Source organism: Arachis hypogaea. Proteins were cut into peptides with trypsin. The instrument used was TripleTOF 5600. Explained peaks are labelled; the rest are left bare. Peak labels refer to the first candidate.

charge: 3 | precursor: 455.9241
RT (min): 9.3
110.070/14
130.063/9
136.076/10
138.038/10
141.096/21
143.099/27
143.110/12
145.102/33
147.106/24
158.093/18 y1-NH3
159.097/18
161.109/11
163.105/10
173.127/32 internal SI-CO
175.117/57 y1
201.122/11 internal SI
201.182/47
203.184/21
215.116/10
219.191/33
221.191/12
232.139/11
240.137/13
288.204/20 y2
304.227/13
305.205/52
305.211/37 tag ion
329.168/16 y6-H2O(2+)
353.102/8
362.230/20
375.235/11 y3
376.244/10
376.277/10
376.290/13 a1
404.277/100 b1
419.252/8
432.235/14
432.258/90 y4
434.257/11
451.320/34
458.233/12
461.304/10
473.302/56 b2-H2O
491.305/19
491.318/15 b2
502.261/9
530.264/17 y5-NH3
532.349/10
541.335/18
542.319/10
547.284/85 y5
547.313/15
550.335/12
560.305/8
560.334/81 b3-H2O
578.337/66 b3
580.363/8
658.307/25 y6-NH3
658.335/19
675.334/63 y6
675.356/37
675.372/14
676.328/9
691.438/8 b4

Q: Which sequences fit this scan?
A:
1. [+304.2054]-VSSIQN[+0.9840]GSIR | 99%

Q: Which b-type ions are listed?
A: b1, b2, b3 and b4.

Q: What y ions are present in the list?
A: y1, y2, y3, y4, y5 and y6.

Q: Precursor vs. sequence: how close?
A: Theoretical m/z 455.9262; mass error -4.5 ppm.

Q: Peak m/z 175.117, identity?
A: The signal at m/z 175.117 corresponds to y1, namely the last residue (R), charge 1+.